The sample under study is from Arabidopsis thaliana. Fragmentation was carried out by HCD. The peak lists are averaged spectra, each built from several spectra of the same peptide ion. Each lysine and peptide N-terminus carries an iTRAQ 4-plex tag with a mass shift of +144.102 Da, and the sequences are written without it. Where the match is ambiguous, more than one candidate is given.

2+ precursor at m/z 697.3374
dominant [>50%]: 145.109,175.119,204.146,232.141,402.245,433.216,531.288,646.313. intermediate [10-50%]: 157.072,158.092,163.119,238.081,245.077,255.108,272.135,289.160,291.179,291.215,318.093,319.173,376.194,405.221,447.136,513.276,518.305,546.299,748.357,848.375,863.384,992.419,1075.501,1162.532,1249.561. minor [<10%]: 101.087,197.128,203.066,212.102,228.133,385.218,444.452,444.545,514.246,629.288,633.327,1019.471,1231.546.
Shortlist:
* SSGGLSDDEINR 0.99
Modifications: only the fixed ones; Monoisotopic mass: 1392.6603 Da; From protein: Heat shock 70 kDa protein 9, mitochondrial (HSP70-9, Q8GUM2); Residues: 547-558; Taxon: Arabidopsis thaliana; Order not fixed by the main ion series: none
What each peak is: 145.109 is intact tag, 158.092 is y1-NH3, 175.119 is y1, 203.066 is int(SD), 204.146 is a1, 228.133 is int(IN), 232.141 is b1, 245.077 is int(DE), 272.135 is y2-NH3, 289.160 is y2, 291.179 is a2, 318.093 is int(SDD), 319.173 is b2, 376.194 is b3, 385.218 is y3-NH3, 402.245 is y3, 405.221 is a4, 433.216 is b4, 447.136 is int(SDDE), 513.276 is y4-H2O, 518.305 is a5, 531.288 is y4, 546.299 is b5, 629.288 is y5-NH3, 633.327 is b6, 646.313 is y5, 748.357 is b7, 848.375 is y7, 863.384 is b8, 992.419 is b9, 1075.501 is y10, 1162.532 is y11